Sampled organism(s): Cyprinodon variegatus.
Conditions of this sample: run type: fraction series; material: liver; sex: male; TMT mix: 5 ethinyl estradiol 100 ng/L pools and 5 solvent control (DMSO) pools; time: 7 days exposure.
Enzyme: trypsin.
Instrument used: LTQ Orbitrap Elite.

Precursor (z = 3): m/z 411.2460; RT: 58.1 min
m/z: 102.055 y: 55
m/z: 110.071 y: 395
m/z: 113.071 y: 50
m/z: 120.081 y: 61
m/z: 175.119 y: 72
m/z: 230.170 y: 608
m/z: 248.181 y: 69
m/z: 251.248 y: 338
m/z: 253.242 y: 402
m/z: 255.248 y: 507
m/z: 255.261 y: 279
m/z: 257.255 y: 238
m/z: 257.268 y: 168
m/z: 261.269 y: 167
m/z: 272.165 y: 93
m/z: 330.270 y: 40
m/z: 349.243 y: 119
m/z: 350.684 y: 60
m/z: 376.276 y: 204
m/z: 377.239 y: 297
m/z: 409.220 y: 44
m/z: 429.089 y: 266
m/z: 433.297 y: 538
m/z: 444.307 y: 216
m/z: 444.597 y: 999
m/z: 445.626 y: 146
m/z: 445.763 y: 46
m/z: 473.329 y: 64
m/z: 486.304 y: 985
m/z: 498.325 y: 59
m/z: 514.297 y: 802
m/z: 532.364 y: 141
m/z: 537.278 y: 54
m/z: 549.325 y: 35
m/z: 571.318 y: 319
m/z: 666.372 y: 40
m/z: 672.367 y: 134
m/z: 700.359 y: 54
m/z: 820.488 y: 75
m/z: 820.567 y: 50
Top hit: [TMT6plex]-FHGEVGK[TMT6plex] (confidence 99%)
Modifications: a TMT 6/10/11-plex tag on the N-terminus and a TMT 6/10/11-plex tag on K7
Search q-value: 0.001
Residues whose order the peaks leave open: none
Annotated peaks:
ion	m/z
Imm-E	102.055
Imm-H	110.071
Imm-F	120.081
tag ion	230.170
a_1	349.243
b_4(2+)	350.684
y_1	376.276
b_1	377.239
y_2	433.297
a_2	486.304
b_2	514.297
y_3	532.364
b_3	571.318
a_4	672.367
b_4	700.359